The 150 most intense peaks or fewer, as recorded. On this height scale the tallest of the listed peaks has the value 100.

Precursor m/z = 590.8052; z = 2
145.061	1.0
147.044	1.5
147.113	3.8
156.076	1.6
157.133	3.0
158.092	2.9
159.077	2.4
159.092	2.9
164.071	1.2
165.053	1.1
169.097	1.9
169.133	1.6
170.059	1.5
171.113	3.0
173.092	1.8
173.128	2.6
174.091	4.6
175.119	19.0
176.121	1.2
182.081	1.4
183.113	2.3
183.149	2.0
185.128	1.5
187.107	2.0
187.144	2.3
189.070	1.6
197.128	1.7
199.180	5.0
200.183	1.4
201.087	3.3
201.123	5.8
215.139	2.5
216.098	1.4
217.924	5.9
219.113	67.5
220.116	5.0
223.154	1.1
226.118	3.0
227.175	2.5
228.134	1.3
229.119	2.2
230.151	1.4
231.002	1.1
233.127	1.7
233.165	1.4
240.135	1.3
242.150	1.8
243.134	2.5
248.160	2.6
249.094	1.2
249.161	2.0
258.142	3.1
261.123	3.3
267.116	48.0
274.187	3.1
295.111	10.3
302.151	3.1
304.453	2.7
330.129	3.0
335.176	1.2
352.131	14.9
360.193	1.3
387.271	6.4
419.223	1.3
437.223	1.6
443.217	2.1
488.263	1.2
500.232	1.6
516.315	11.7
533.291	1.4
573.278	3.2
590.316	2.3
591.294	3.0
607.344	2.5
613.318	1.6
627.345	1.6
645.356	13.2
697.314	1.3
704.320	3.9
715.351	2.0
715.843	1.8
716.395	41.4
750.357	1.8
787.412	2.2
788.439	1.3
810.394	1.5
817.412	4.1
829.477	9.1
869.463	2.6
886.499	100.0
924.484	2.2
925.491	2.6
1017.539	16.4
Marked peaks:
mz,ion
175.119,y1
274.187,y2
387.271,y3
516.315,y4
645.356,y5
716.395,y6
829.477,y7
886.499,y8
1017.539,y9
295.111,b2
352.131,b3
158.092,y1-NH3
627.345,y5-H2O
267.116,a2
157.133,LA-CO internal
171.113,GL internal
173.092,AE-CO internal
185.128,LA internal
189.070,MG internal
201.087,AE internal
215.139,EL-CO internal
242.150,GLA internal
243.134,EL internal
302.151,MGL internal
330.129,AEE internal
176.121,y1 13C
Leading candidate: YMGLAEELVR (confident, 99%)
Formula: C52H85N13O16S
Bond coverage: 9 of 9
Source protein: Pyruvate carboxylase, mitochondrial (PC, P11498)
Cleavage: one end was not made by the enzyme
Order taken from the database: none

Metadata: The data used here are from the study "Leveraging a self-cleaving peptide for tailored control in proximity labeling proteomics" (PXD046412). Derived from Homo sapiens. Sample conditions: material: cells; extract: streptavidin pull-down of biotinylated proteins. Protease: trypsin. Instrument used: Q Exactive HF. The software merged each recognised isotope cluster into one peak at charge 1.